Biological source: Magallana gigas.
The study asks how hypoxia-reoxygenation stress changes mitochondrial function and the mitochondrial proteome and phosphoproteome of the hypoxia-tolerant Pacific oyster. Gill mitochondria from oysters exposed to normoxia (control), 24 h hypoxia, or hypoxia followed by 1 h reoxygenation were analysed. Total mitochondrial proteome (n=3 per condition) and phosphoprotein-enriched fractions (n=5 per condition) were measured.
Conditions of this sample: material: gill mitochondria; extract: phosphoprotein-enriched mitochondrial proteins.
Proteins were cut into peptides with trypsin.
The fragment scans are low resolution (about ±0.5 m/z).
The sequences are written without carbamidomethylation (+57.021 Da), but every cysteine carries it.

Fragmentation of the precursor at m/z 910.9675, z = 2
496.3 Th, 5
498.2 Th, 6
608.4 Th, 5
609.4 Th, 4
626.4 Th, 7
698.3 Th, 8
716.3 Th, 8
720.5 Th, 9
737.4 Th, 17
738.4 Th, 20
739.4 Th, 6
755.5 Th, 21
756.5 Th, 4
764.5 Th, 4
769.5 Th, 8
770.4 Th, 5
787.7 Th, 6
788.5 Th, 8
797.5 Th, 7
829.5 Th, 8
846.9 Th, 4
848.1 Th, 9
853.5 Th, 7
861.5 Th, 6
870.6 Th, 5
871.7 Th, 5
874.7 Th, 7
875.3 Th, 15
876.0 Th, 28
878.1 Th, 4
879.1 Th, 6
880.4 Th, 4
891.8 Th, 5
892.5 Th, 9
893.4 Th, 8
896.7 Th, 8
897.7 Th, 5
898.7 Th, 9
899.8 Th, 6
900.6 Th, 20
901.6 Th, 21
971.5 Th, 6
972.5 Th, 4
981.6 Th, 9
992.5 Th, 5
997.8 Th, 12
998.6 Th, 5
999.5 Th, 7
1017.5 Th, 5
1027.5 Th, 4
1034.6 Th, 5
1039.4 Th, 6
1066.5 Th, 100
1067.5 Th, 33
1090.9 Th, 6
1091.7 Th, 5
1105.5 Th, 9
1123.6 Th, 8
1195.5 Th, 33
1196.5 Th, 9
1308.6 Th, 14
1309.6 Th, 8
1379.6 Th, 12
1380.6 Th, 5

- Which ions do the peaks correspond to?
  y(9) 1066.5, y(10) 1195.5, y(9) M+1 1067.5, b(7) 755.5, b(7)-NH3 738.4, b(7)-H2O 737.4, y(11) 1308.6, y(12) 1379.6, b(9) 981.6, y(10) M+1 1196.5, b(11)-H2O 1105.5, y(6) 769.5, y(11) M+1 1309.6, b(11) 1123.6, y(5) 698.3, b(6) 626.4, y(14)^2 797.5, y(3) 498.2, b(7)-NH3 M+1 739.4, b(6)-H2O 608.4, b(5)-NH3 496.3, y(6) M+1 770.4, y(12) M+1 1380.6, b(7) M+1 756.5

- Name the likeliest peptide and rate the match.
  1. NLTLALEPEAASLYCR	secure, 99%

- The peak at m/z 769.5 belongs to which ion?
  The peak at m/z 769.5 comes from y(6), that is, the last 6 residues (ASLYCR), charge 1+.

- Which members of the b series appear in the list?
  b6, b7, b9 and b11.